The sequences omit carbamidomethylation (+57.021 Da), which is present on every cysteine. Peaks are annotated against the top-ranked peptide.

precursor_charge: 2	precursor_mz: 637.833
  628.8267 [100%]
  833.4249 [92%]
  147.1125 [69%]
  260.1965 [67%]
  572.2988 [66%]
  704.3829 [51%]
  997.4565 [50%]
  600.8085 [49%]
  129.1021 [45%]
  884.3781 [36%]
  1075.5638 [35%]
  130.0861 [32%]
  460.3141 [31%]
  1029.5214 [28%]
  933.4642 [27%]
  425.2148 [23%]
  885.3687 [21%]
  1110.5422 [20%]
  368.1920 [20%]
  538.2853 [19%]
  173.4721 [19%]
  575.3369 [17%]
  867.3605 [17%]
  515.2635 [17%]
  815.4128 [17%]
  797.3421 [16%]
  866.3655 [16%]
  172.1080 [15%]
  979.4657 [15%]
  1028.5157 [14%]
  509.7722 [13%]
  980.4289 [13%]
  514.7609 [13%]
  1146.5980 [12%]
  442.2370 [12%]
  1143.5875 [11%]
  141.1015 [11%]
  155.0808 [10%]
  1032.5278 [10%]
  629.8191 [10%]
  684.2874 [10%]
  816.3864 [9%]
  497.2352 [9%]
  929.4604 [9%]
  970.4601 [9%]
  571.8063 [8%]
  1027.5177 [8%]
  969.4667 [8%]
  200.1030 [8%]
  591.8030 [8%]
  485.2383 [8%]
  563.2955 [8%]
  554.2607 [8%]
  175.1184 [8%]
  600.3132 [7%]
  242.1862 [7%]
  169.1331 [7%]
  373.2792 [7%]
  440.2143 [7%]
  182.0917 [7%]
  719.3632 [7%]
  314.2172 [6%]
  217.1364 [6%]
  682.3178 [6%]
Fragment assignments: 129.1021 y1-H2O, 130.0861 y1-NH3, 147.1125 y1, 172.1080 a2, 182.0917 b2-H2O, 200.1030 b2, 242.1862 y2-H2O, 260.1965 y2, 373.2792 y3, 425.2148 b3-NH3, 442.2370 b3, 460.3141 y4, 538.2853 y8²⁺, 554.2607 b4-NH3, 575.3369 y5, 628.8267 p-H2O²⁺, 682.3178 b5-H2O, 704.3829 y6, 797.3421 b6-H2O, 815.4128 y7-H2O, 833.4249 y7, 884.3781 b7-H2O, 997.4565 b8-H2O, 1075.5638 y8, 1110.5422 b9-H2O, 1146.5980 y9
Best match: QAK(+114.04)EEDSIIK (very strong)
Modified residues: a diglycine remnant of ubiquitin on K3; Chemical formula: C53H91N15O21; Theoretical neutral mass: 1273.6514 Da; Cleavages seen: 9 of 9; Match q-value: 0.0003; Neutral mass: 1273.651 Da; Order not fixed by the main ion series: none

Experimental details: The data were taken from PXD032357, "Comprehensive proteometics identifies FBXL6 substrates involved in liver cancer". The sample under study is from Mus musculus. The sample: material: liver tissue; health: tumour-adjacent tissue. Proteolysis: trypsin. Acquisition: HCD on Orbitrap Fusion.